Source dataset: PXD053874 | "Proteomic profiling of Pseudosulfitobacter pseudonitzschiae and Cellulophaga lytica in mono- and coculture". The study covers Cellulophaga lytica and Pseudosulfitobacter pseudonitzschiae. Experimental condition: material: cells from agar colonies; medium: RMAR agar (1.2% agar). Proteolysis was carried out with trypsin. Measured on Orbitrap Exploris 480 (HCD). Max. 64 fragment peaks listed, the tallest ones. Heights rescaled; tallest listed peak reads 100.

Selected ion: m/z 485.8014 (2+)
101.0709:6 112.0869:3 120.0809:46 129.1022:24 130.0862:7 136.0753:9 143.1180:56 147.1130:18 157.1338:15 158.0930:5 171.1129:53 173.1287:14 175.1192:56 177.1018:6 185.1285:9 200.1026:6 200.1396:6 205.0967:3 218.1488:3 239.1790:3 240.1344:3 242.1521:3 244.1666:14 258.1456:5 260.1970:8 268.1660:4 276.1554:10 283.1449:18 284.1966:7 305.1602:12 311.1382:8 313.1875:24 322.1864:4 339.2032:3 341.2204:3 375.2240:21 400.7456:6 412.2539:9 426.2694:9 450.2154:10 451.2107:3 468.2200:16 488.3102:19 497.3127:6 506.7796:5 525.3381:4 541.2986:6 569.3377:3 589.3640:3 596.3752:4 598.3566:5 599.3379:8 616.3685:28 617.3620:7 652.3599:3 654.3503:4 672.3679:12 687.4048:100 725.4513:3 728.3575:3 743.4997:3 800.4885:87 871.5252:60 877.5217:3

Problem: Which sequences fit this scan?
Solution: VAIAQIVEK
Posterior probability: 99%

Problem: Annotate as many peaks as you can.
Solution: 101.07: imm(Q); 129.10: y1-H2O; 130.09: y1-NH3; 143.12: a2; 147.11: y1; 157.13: internal AI-CO; 171.11: b2; 185.13: internal AI; 200.10: internal AQ; 242.15: internal QI; 258.15: y2-H2O; 276.16: y2; 284.20: b3; 313.19: internal IAQ; 341.22: internal QIV; 375.22: y3; 400.75: y7++; 412.25: internal AQIV; 426.27: internal IAQI; 488.31: y4; 596.38: b6; 598.36: y5-H2O; 599.34: y5-NH3; 616.37: y5; 687.40: y6; 800.49: y7; 871.53: y8